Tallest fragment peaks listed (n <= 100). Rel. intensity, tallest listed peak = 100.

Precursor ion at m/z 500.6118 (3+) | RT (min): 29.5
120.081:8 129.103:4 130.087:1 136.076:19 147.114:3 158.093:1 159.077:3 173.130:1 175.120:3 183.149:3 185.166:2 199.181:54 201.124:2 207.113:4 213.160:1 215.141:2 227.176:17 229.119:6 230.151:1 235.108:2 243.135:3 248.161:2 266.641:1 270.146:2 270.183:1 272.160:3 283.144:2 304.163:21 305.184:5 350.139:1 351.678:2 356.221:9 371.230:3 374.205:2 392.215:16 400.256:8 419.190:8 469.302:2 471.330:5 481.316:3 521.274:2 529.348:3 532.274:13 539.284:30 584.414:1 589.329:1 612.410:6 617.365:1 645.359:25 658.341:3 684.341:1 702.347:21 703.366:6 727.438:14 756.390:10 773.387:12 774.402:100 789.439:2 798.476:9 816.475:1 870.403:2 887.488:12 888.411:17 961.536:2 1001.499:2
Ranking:
1. KTGLVLDAYFSGTK (0.99)
Modified residues: none | Theoretical neutral mass: 1498.8031 Da | Precursor mass error: +6.9 ppm | Explained intensity: 38% | Bonds covered: 11 of 13 | Taxon: Nitratidesulfovibrio vulgaris | Residues whose order the peaks leave open: K1-T2, G3-L4
What each peak is: y(1) = 147.114, y(2) = 248.161, y(3) = 305.184, y(4) = 392.215, y(5) = 539.284, y(5)^2 = 270.146, y(6) = 702.347, y(6)^2 = 351.678, y(7) = 773.387, y(8) = 888.411, y(9) = 1001.499, b(2) = 230.151, b(4) = 400.256, b(6) = 612.410, b(7) = 727.438, b(8) = 798.476, b(9) = 961.536, y(1)-H2O = 129.103, y(1)-NH3 = 130.087, y(4)-H2O = 374.205, y(5)-H2O = 521.274, y(6)-H2O = 684.341, y(8)-H2O = 870.403, b(5)-H2O = 481.316, a(6) = 584.414, internal-GLV = 270.183, internal-TGL = 272.160, internal-DAY = 350.139, internal-TGLV = 371.230, Imm-F = 120.081, Imm-Y = 136.076
Likely also present: LIELLDER, 2+, precursor 500.79. Ions: y(1) = 175.120, b(2) = 227.176, y(2) = 304.163, b(3) = 356.221, y(3) = 419.190, b(4) = 469.302, y(4) = 532.274, y(5) = 645.359, y(6) = 774.402, y(7) = 887.488

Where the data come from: The study covers Nitratidesulfovibrio vulgaris str. Hildenborough and Methanococcus maripaludis S2. Sample conditions: material: whole cells; medium: CCMA medium, anaerobic, 37 °C; time: stationary phase. Proteolytic enzyme: trypsin. Tandem mass spectra were obtained on Orbitrap Exploris 480 by means of HCD fragmentation.